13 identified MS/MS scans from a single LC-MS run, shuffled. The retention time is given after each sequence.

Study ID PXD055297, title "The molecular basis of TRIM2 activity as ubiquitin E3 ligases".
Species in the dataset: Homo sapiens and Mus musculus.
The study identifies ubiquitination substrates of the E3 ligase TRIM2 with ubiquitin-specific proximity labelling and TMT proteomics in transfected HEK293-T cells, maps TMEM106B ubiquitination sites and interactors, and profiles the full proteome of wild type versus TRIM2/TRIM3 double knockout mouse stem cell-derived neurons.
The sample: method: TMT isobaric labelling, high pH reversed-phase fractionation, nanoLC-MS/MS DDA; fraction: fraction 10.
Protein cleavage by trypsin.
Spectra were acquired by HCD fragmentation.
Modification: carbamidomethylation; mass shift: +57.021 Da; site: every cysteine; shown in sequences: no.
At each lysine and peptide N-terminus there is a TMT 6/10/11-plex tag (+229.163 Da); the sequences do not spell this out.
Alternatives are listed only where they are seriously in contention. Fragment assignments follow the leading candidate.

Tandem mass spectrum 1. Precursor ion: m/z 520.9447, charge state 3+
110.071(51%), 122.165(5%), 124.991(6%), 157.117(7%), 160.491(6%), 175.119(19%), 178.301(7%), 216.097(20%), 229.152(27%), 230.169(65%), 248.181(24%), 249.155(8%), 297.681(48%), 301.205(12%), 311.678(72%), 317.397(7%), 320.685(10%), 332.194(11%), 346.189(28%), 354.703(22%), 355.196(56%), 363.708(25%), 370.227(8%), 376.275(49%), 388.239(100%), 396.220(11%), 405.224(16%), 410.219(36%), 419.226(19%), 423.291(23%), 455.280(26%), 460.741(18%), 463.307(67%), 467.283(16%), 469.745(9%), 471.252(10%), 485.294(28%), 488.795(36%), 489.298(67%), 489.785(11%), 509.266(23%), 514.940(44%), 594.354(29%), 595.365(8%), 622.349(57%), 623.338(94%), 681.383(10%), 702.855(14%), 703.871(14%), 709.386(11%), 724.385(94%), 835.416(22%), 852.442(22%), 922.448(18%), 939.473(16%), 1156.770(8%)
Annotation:
376.275,y1 +K
463.307,y2 +S
623.338,y3 +C
724.385,y4 +T
852.442,y5 +Q
939.473,y6 +S
301.205,b1 +A
388.239,b2 +S
485.294,b3 +P
622.349,b4 +H
311.678,b4++
709.386,b5 +S
355.196,b5++
419.226,b6++ +Q
469.745,b7++ +T
835.416,y5-NH3
922.448,y6-NH3
370.227,b2-H2O
467.283,b3-H2O
346.189,b5-H2O++
410.219,b6-H2O++
460.741,b7-H2O++
594.354,a4
681.383,a5
514.940,prec-H2O+++
216.097,int SQ
110.071,imm(H)
230.169,intact tag
Hits:
1. ASPHSQTCSK - 99%
Retention time: 15.3 min

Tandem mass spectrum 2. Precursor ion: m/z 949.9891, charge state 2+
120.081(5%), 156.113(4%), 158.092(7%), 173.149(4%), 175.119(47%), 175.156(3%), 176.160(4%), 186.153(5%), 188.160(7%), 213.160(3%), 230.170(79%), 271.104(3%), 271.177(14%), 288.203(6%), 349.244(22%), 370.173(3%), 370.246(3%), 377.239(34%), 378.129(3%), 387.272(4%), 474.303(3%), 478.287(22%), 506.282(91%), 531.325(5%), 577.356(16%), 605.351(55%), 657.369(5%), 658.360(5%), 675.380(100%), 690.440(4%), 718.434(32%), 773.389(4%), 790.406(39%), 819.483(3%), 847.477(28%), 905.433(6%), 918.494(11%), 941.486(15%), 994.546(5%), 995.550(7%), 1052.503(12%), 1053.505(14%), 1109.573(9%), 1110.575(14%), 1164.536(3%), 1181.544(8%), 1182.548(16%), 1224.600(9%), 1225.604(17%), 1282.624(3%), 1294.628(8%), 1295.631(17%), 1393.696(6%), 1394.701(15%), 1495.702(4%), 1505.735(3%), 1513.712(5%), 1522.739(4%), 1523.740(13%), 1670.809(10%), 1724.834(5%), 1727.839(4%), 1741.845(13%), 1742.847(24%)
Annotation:
175.119,y1 +R
288.203,y2 +L
387.272,y3 +V
474.303,y4 +S
531.325,y5 +G
675.380,y7 +GS
790.406,y8 +D
905.433,y9 +D
1052.503,y10 +F
1181.544,y11 +E
1294.628,y12 +I
1393.696,y13 +V
1522.739,y14 +E
377.239,b1 +F
506.282,b2 +E
605.351,b3 +V
718.434,b4 +I
847.477,b5 +E
994.546,b6 +F
1109.573,b7 +D
1224.600,b8 +D
158.092,y1-NH3
271.177,y2-NH3
370.246,y3-NH3
657.369,y7-H2O
349.244,a1
478.287,a2
577.356,a3
690.440,a4
819.483,a5
213.160,int VI
378.129,int FDD
120.081,imm(F)
230.170,intact tag
1053.505,y10 M+1
Hits:
1. FEVIEFDDGSGSVLR - 99%
Retention time: 85.5 min

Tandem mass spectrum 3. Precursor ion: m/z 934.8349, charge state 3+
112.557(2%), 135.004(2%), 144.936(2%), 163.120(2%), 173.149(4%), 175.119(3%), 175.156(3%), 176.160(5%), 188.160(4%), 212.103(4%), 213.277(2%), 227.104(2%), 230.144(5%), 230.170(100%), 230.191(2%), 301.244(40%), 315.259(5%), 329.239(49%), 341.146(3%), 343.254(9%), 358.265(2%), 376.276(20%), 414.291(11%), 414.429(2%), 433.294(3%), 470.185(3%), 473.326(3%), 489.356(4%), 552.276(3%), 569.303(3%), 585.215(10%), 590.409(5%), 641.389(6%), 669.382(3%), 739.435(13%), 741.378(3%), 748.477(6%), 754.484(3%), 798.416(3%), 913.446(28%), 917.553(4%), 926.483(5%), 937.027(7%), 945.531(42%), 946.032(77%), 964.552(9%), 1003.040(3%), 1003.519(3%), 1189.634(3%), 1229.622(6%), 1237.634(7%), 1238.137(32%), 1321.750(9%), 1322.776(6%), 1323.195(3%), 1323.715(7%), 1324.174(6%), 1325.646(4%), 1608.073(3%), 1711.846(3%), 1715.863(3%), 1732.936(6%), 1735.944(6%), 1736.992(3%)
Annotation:
376.276,y1 +K
489.356,y2 +L
590.409,y3 +T
748.477,y5 +GT
964.552,y7 +SE
1321.750,y10 +PFI
739.435,y11++ +R
945.531,y15++
1003.040,y16++ +D
1237.634,y20++
329.239,b1 +V
669.382,b4 +PNE
798.416,b5 +E
913.446,b6 +D
1325.646,b10
741.378,b11++ +R
358.265,y1-H2O
937.027,y15-NH3++
301.244,a1
341.146,int PNE
470.185,int PNEE
569.303,int PSLDR
585.215,int PNEED
230.170,intact tag
946.032,y15++ M+1
Hits:
1. VPNEEDPSLDRPFISEGTTLK - 99%
Retention time: 67.8 min

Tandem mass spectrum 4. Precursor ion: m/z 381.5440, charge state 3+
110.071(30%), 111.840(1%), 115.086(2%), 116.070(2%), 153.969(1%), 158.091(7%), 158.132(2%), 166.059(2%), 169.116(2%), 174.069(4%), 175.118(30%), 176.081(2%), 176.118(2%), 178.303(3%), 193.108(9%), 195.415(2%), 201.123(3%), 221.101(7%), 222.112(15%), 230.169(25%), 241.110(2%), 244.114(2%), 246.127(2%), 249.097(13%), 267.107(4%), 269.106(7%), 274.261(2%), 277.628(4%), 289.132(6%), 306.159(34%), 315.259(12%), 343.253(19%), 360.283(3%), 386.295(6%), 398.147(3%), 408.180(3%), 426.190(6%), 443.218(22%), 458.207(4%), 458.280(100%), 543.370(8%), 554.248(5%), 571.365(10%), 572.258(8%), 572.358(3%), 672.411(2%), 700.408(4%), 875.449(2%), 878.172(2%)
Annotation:
175.118,y1 +R
306.159,y2 +M
443.218,y3 +H
222.112,y3++
572.258,y4 +E
343.253,b1 +I
458.280,b2 +D
571.365,b3 +L
700.408,b4 +E
158.091,y1-NH3
289.132,y2-NH3
426.190,y3-NH3
554.248,y4-H2O
277.628,y4-H2O++
315.259,a1
543.370,a3
672.411,a4
241.110,int HM-CO
249.097,int EH-H2O
267.107,int EH
269.106,int HM
398.147,int EHM
110.071,imm(H)
230.169,intact tag
Hits:
1. IDLEHMR - 99%
Retention time: 44.2 min

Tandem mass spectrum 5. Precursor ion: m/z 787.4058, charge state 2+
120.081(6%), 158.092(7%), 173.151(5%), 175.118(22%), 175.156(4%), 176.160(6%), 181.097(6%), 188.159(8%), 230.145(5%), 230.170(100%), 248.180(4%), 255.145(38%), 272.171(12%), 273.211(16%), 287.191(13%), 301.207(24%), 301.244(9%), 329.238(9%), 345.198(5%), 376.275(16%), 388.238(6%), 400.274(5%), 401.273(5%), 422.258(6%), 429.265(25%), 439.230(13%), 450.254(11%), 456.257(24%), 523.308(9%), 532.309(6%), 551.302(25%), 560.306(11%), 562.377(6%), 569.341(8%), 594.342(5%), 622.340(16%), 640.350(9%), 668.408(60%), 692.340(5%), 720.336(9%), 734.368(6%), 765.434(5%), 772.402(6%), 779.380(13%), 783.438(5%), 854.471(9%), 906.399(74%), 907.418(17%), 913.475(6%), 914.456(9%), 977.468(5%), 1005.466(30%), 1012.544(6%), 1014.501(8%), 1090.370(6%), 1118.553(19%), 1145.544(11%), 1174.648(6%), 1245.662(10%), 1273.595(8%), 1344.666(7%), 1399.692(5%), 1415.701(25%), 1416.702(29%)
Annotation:
175.118,y1 +R
272.171,y2 +P
456.257,y4 +PS
569.341,y5 +L
668.408,y6 +V
783.438,y7 +D
854.471,y8 +A
1014.501,y9 +C
1145.544,y10 +M
1273.595,y11 +Q
301.207,b1 +A
429.265,b2 +Q
560.306,b3 +M
720.336,b4 +C
906.399,b6 +AD
1005.466,b7 +V
1118.553,b8 +L
1399.692,b11 +PSP
158.092,y1-NH3
255.145,y2-NH3
439.230,y4-NH3
273.211,a1
401.273,a2
532.309,a3
692.340,a4
977.468,a7
230.170,intact tag
Hits:
1. AQMCADVLPSPR - 99%
Another precursor seems to contribute: GLGPTEEVSVK (2+), giving y1 376.275, b2 400.274, y3 562.377, b7 913.475, b8 1012.544, y9 1174.648
Retention time: 51.6 min

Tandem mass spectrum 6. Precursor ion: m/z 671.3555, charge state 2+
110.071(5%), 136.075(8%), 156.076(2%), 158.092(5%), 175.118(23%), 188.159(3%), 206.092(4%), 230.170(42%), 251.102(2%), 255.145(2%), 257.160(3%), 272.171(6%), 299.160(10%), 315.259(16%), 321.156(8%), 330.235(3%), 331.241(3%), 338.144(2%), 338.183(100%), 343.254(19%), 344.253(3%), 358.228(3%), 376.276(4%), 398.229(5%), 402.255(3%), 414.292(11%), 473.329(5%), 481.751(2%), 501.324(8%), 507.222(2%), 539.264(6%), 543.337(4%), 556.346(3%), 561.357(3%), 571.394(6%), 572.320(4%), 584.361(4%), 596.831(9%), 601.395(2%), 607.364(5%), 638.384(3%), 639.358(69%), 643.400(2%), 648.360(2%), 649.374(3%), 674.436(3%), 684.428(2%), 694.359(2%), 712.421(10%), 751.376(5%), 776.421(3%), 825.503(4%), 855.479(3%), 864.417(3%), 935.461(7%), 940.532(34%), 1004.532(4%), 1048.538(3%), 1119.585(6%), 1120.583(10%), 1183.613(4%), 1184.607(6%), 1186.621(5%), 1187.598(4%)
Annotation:
175.118,y1 +R
338.183,y2 +Y
694.359,y5 +QLD
343.254,b1 +L
414.292,b2 +A
501.324,b3 +S
648.360,b4 +M[Oxidation]
776.421,b5 +Q
1004.532,b7 +LD
158.092,y1-NH3
321.156,y2-NH3
864.417,y7-CH4SO
935.461,y8-CH4SO
584.361,b4-CH4SO
712.421,b5-CH4SO
825.503,b6-CH4SO
940.532,b7-CH4SO
315.259,a1
473.329,a3
639.358,prec-CH4SO++
136.075,imm(Y)
230.170,intact tag
Hits:
1. LASM[Oxidation]QLDYR - 99%
Retention time: 42.1 min

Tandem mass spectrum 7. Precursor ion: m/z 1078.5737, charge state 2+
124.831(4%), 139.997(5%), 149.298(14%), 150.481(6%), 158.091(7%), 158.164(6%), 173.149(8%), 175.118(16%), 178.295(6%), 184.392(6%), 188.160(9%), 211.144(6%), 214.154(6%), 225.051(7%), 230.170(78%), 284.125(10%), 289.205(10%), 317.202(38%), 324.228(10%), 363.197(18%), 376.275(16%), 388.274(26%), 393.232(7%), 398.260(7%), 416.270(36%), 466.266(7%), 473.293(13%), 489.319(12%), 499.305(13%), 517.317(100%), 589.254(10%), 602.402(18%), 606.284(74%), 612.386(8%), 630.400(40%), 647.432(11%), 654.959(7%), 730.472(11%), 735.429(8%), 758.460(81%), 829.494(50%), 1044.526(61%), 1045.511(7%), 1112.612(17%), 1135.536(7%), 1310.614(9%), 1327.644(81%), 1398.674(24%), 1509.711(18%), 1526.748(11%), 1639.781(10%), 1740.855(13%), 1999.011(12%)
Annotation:
175.118,y1 +R
363.197,y3 +ST
606.284,y5 +NE
1044.526,y9
1327.644,y12 +PGE
1398.674,y13 +A
1526.748,y14 +Q
1740.855,y16 +TI
317.202,b1 +S
416.270,b2 +V
517.317,b3 +T
630.400,b4 +I
758.460,b5 +Q
829.494,b6 +A
1112.612,b9 +PGE
158.091,y1-NH3
589.254,y5-NH3
1310.614,y12-NH3
1509.711,y14-NH3
398.260,b2-H2O
499.305,b3-H2O
612.386,b4-H2O
289.205,a1
388.274,a2
489.319,a3
602.402,a4
211.144,int PL
284.125,int PGE
324.228,int PLL
230.170,intact tag
Hits:
1. SVTIQAPGEPLLDNESTR - 99%
Retention time: 64.3 min

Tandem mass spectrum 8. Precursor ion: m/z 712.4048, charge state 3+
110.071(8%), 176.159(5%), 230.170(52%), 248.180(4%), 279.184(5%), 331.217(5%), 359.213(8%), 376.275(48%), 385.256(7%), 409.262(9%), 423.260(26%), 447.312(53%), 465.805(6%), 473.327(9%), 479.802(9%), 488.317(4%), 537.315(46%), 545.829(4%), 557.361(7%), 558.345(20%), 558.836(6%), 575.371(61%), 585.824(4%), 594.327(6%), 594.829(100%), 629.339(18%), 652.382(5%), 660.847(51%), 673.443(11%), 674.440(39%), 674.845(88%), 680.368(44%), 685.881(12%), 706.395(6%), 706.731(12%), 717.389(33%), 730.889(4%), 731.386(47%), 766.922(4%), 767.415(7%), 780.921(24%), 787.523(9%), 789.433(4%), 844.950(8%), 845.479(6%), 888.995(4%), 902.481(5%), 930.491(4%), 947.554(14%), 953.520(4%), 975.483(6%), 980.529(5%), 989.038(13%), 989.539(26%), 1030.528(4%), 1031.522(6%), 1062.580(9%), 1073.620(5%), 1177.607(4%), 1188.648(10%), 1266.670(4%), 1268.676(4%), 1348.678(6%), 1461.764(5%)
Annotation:
376.275,y1 +K
447.312,y2 +A
575.371,y3 +Q
674.440,y4 +V
787.523,y5 +L
947.554,y6 +C
1062.580,y7 +D
1177.607,y8 +D
888.995,y11++ +KEI
359.213,b1 +E
423.260,b3++ +KE
479.802,b4++ +I
1073.620,b5 +D
537.315,b5++
1188.648,b6 +D
594.829,b6++
1348.678,b7 +C
674.845,b7++
1461.764,b8 +L
731.386,b8++
780.921,b9++ +V
844.950,b10++ +Q
557.361,y3-H2O
558.345,y3-NH3
585.824,b6-H2O++
331.217,a1
706.395,prec-H2O+++
706.731,prec-NH3+++
230.170,intact tag
Hits:
1. EKEIDDCLVQAK - 99%
Retention time: 52.4 min

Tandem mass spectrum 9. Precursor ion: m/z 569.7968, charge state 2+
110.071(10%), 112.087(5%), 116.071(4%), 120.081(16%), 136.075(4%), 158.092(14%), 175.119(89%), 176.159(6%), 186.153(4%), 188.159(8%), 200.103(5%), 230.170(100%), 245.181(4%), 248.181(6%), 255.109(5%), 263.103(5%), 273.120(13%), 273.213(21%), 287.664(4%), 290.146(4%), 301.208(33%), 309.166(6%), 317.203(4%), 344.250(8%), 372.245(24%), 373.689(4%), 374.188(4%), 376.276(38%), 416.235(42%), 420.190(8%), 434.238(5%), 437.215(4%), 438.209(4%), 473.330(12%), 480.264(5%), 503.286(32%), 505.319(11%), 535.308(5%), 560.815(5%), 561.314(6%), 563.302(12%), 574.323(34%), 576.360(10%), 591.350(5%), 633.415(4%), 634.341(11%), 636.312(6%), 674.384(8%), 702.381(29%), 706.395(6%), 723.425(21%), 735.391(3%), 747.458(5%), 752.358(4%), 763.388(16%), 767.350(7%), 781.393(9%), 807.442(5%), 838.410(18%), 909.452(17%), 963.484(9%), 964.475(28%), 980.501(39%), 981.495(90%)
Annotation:
175.119,y1 +R
290.146,y2 +D
437.215,y3 +F
636.312,y5 +AQ
767.350,y6 +M
301.208,b1 +A
372.245,b2 +A
503.286,b3 +M
574.323,b4 +A
702.381,b5 +Q
964.475,b7 +FD
158.092,y1-NH3
273.120,y2-NH3
420.190,y3-NH3
273.213,a1
344.250,a2
674.384,a5
112.087,imm(R-NH3)
120.081,imm(F)
230.170,intact tag
Hits:
1. AAMAQFDR - 99%
Retention time: 38.1 min

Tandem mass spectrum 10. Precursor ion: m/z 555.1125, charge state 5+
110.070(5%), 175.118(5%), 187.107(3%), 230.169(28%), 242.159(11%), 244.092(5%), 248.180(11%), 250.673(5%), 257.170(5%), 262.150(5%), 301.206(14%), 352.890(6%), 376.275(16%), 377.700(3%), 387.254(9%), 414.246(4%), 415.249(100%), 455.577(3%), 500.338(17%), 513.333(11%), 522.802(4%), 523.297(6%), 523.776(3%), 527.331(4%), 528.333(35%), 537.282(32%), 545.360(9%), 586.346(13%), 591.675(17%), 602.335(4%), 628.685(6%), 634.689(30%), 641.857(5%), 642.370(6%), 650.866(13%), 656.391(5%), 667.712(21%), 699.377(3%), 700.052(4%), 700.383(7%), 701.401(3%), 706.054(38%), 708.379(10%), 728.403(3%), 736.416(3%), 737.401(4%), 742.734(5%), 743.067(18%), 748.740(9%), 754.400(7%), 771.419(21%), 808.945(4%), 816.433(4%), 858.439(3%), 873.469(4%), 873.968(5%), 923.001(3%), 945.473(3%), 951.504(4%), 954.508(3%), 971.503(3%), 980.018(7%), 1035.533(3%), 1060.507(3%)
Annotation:
376.275,y1 +K
513.333,y2 +H
257.170,y2++
642.370,y3 +E
352.890,y5+++ +GK
586.346,y6++ +D
650.866,y7++ +E
708.379,y8++ +D
591.675,y9+++ +K
634.689,y10+++ +E
667.712,y11+++ +V
706.054,y12+++ +D
748.740,y13+++ +Q
301.206,b1 +A
415.249,b2 +N
528.333,b3 +I
656.391,b4 +Q
771.419,b5 +D
736.416,b9++
858.439,b11++ +ED
641.857,y7-H2O++
699.377,y8-H2O++
387.254,a2
500.338,a3
244.092,int QD
602.335,int EKD
701.401,int DVEK
110.070,imm(H)
230.169,intact tag
Hits:
1. ANIQDVEKDEDGKEHK - 99%
Retention time: 36.0 min

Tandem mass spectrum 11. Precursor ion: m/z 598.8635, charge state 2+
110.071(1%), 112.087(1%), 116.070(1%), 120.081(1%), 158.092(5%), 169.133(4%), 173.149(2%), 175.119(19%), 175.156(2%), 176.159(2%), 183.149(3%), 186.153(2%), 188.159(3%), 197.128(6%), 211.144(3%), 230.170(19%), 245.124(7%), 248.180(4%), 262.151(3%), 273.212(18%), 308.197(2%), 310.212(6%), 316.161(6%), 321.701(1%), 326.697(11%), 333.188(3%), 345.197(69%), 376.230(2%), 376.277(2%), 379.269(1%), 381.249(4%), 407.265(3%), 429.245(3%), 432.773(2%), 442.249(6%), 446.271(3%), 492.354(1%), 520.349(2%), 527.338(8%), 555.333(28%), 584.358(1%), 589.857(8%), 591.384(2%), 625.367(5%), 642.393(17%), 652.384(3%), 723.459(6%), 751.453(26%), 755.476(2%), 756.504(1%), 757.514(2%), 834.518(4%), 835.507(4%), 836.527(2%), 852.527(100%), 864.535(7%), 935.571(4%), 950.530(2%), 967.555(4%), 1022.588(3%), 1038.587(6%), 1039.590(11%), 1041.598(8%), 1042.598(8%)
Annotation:
175.119,y1 +R
262.151,y2 +S
333.188,y3 +A
446.271,y4 +I
642.393,y6 +PV
321.701,y6++
755.476,y7 +L
852.527,y8 +P
345.197,b1 +D
442.249,b2 +P
555.333,b3 +L
652.384,b4 +P
751.453,b5 +V
864.535,b6 +I
935.571,b7 +A
158.092,y1-NH3
245.124,y2-NH3
316.161,y3-NH3
429.245,y4-NH3
625.367,y6-NH3
834.518,y8-H2O
835.507,y8-NH3
527.338,a3
723.459,a5
589.857,prec-H2O++
169.133,int PV-CO
183.149,int PL-CO
197.128,int PV
211.144,int PL
308.197,int PLP
310.212,int LPV
381.249,int PVIA
407.265,int PLPV
520.349,int PLPVI
591.384,int PLPVIA
112.087,imm(R-NH3)
230.170,intact tag
Hits:
1. DPLPVIASR - 99%
Retention time: 56.4 min

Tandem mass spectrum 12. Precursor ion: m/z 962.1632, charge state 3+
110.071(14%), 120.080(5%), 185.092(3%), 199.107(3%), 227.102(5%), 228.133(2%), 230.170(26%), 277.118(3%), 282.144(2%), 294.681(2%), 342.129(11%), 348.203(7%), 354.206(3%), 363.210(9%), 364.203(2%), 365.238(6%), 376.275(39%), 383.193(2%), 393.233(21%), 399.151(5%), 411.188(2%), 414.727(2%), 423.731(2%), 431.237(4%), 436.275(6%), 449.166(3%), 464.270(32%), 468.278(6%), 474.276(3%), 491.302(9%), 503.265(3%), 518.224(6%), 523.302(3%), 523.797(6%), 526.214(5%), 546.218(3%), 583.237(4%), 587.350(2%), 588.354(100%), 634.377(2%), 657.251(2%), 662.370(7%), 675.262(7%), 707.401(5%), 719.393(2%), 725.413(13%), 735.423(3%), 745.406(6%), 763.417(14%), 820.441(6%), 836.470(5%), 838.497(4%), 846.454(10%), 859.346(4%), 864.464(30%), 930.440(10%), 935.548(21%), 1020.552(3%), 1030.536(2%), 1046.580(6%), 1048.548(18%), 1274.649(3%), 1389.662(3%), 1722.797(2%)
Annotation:
376.275,y1 +K
491.302,y2 +D
588.354,y3 +P
294.681,y3++
725.413,y4 +H
363.210,y4++
838.497,y5 +L
935.548,y6 +P
468.278,y6++
393.233,b1 +Y
464.270,b2 +A
662.370,b4 +PT
763.417,b5 +T
864.464,b6 +T
1048.548,b8 +PS
1274.649,b10 +PE
1389.662,b11 +D
1722.797,b14 +GFE
474.276,y2-NH3
707.401,y4-H2O
354.206,y4-H2O++
1046.580,y7-NH3
523.302,y7-H2O++
523.797,y7-NH3++
745.406,b5-H2O
846.454,b6-H2O
1030.536,b8-H2O
365.238,a1
436.275,a2
634.377,a4
735.423,a5
836.470,a6
1020.552,a8
185.092,int PS
199.107,int PT
227.102,int PE
228.133,int VQ
277.118,int FE
282.144,int PSP
342.129,int PED
348.203,int PLH
383.193,int TPSP
399.151,int PEDG
411.188,int PSPE
449.166,int EDGF
526.214,int PSPED
546.218,int PEDGF
583.237,int PSPEDG
675.262,int PEDGFE
110.071,imm(H)
120.080,imm(F)
230.170,intact tag
Hits:
1. YAPTTTPSPEDGFEVQPLHPDK - 99%
Retention time: 64.3 min

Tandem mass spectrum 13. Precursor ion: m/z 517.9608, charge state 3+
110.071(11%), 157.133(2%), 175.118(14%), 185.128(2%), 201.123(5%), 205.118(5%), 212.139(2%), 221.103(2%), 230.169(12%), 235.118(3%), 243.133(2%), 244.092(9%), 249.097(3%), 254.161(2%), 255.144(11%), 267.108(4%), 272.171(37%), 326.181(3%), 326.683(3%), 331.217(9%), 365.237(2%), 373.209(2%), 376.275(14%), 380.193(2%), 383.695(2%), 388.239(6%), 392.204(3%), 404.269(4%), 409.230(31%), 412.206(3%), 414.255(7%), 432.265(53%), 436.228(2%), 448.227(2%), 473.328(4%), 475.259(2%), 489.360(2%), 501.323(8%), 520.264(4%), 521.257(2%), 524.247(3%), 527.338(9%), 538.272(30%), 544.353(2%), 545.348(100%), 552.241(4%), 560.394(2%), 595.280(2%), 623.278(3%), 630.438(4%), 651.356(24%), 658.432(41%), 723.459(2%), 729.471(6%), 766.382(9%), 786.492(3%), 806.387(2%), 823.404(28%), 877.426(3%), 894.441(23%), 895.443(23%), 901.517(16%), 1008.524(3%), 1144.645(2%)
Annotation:
175.118,y1 +R
272.171,y2 +P
409.230,y3 +H
205.118,y3++
538.272,y4 +E
651.356,y5 +I
326.181,y5++
766.382,y6 +D
383.695,y6++
823.404,y7 +G
412.206,y7++
894.441,y8 +A
331.217,b1 +T
432.265,b2 +T
545.348,b3 +L
658.432,b4 +L
729.471,b5 +A
786.492,b6 +G
901.517,b7 +D
254.161,y2-H2O
255.144,y2-NH3
392.204,y3-NH3
520.264,y4-H2O
414.255,b2-H2O
527.338,b3-H2O
404.269,a2
630.438,a4
157.133,int LA-CO
185.128,int LA
235.118,int HP
243.133,int IE
244.092,int AGD
249.097,int EH-H2O
267.108,int EH
380.193,int IEH
110.071,imm(H)
230.169,intact tag
895.443,y8 M+1
Hits:
1. TTLLAGDIEHPR - 99%
Retention time: 48.7 min